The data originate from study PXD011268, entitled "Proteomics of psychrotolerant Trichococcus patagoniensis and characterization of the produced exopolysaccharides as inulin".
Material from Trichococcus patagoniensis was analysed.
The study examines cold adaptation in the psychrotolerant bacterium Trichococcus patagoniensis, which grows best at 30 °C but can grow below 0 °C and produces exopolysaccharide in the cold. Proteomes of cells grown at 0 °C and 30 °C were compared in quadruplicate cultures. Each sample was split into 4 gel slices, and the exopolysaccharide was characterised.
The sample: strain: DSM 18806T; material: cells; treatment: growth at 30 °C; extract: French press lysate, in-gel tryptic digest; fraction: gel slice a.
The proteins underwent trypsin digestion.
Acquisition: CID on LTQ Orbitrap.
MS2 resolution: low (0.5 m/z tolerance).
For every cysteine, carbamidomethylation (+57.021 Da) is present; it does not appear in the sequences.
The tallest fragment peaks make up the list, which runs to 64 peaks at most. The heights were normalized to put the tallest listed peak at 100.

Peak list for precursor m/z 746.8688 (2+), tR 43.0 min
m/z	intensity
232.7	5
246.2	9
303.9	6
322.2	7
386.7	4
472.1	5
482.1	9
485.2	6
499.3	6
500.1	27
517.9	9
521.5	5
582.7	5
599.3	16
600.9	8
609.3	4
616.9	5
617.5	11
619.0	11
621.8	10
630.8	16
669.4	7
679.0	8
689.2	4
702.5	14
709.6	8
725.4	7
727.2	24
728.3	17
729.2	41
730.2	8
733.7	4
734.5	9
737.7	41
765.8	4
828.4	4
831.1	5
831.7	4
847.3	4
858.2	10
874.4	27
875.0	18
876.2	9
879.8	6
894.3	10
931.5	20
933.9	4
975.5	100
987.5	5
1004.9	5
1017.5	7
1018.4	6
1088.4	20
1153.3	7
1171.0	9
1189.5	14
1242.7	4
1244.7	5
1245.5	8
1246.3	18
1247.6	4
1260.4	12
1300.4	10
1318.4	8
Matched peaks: y2 +FR 322.2 | y3 +Y 485.2 | y4 +N 599.3 | y5 +Q 727.2 | y6 +F 874.4 | y7 +T 975.5 | y8 +I 1088.4 | y9 +T 1189.5 | y10 +A 1260.4 | y10²⁺ 630.8 | b3 +TMA 303.9 | b5 +TI 517.9 | b6 +T 619.0 | b8 +FQ 894.3 | b11 +NYF 1318.4 | y10-H2O²⁺ 621.8 | b5-H2O 500.1 | b10-H2O 1153.3 | b11-H2O 1300.4 | parent-H2O²⁺ 737.7
Interpretation: TMATITFQNYFR
ID confidence: secure
Modifications: none; Elemental formula: C68H101N17O19S; Theoretical neutral mass: 1491.7180 Da; Precursor mass error: +3.4 ppm; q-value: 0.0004; From protein: Protein translocase subunit SecA (secA, A0A2T5IMH3); Organism: Trichococcus patagoniensis; Order not shown by the fragments: T1-M2